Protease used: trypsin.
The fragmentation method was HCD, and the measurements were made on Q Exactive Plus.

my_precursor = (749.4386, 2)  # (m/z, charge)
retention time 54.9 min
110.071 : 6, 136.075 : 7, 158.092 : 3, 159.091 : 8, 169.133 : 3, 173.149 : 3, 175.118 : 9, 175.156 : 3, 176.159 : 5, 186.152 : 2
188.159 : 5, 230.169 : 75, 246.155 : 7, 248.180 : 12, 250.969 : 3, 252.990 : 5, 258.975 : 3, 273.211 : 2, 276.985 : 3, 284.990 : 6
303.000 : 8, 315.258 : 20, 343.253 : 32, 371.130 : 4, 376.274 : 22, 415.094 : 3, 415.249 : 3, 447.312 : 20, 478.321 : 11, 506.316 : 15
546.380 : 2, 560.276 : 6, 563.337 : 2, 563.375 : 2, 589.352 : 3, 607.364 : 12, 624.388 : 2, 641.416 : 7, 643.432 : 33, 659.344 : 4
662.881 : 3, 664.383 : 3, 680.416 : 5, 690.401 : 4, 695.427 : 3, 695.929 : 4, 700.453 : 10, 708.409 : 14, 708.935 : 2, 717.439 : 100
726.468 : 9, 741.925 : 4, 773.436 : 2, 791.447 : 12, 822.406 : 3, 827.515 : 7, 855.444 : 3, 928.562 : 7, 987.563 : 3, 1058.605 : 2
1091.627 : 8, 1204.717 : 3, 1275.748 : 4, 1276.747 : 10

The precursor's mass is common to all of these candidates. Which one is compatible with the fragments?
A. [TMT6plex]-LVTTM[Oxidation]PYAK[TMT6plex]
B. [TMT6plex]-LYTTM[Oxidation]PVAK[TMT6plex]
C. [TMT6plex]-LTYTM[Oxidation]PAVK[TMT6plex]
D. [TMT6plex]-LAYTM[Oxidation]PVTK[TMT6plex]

Result: B, [TMT6plex]-LYTTM[Oxidation]PVAK[TMT6plex]. Matched b and y ions: 4 for A, 9 for B, 7 for C and 2 for D.

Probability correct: 99%
Explained peaks: 136.075 (imm Y), 230.169 (intact tag), 315.258 (a1), 343.253 (b1), 376.274 (y1), 447.312 (y2), 478.321 (a2), 506.316 (b2), 546.380 (y3), 589.352 (b3-H2O), 607.364 (b3), 643.432 (y4), 680.416 (a4), 690.401 (b4-H2O), 708.409 (b4), 717.439 (parent-CH4SO 2+), 726.468 (y5-CH4SO), 773.436 (y5-NH3), 791.447 (b5-CH4SO), 827.515 (y6-CH4SO), 855.444 (b5), 928.562 (y7-CH4SO), 987.563 (b7-CH4SO), 1058.605 (b8-CH4SO), 1091.627 (y8-CH4SO)